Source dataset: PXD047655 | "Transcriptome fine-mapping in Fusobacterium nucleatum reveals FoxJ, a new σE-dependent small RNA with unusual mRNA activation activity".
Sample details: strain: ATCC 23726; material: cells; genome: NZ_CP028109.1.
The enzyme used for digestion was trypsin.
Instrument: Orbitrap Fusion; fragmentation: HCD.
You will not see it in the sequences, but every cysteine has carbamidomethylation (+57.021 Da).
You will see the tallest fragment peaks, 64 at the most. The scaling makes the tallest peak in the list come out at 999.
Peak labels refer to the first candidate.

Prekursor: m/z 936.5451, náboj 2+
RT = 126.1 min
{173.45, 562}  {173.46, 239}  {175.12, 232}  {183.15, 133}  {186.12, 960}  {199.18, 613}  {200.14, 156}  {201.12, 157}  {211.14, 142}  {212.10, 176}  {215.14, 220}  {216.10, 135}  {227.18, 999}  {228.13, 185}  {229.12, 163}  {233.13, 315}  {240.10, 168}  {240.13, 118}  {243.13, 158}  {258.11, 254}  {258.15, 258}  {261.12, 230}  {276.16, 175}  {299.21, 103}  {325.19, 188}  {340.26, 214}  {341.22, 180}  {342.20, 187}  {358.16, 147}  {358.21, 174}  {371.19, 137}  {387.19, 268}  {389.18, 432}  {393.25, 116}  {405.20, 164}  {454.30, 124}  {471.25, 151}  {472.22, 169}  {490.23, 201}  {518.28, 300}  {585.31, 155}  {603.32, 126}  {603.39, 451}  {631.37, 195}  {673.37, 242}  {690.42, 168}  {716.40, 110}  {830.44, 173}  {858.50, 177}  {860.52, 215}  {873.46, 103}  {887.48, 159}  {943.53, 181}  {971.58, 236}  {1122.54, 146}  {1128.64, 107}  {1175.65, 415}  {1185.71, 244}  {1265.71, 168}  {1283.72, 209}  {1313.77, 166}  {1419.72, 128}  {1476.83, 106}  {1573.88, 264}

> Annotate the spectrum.
276.16 [y2], 405.20 [y3], 518.28 [y4], 631.37 [y5], 858.50 [y7], 971.58 [y8], 1185.71 [y10], 1313.77 [y11], 1476.83 [y12], 1573.88 [y13], 299.21 [b3], 1128.64 [b10], 258.15 [y2-H2O], 387.19 [y3-H2O]

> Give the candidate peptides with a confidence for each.
* IGKPYQTILNILLEEK, probability 0.99

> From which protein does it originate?
Putative HAD hydrolase, TIGR01457 family (HMPREF0397_1464, D5RE29), residues 177 to 192.

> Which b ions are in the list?
b3 and b10.

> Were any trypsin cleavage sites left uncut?
No site was missed.

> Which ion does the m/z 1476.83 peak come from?
The peak at m/z 1476.83 is the ion y12, which here means the last 12 residues (YQTILNILLEEK), charge 1+.